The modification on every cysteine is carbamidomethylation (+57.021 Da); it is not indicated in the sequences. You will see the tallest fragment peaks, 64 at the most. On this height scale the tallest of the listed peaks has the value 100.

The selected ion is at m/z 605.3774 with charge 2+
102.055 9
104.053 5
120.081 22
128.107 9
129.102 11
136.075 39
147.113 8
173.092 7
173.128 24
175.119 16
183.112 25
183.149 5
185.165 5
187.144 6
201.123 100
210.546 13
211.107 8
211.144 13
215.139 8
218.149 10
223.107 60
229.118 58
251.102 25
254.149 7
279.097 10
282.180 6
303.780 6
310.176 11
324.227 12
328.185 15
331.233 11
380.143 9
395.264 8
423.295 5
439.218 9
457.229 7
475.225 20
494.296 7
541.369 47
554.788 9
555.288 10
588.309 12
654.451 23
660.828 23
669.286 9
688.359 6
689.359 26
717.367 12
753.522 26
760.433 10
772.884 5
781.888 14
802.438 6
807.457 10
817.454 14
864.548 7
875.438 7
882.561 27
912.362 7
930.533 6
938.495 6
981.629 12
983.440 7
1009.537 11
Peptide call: EVVEVLPLIAK - 99%
Matched intensity: 43% | Bonds covered: 8 of 10 | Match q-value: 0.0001
Fragment matches:
147.113  y1
218.149  y2
331.233  y3
541.369  y5
654.451  y6
753.522  y7
882.561  y8
981.629  y9
229.118  b2
328.185  b3
457.229  b4
129.102  y1-H2O
864.548  y8-H2O
211.107  b2-H2O
310.176  b3-H2O
439.218  b4-H2O
102.055  a1
201.123  a2
324.227  internal LPL
395.264  internal PLIA
423.295  internal VLPL

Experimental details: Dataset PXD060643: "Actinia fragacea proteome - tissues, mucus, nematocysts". Organism of origin: Actinia fragacea. Sample details: material: nematocysts; extract: SDT buffer protein extract, trypsin digest. The proteins underwent trypsin digestion. Instrument of acquisition: Q Exactive HF.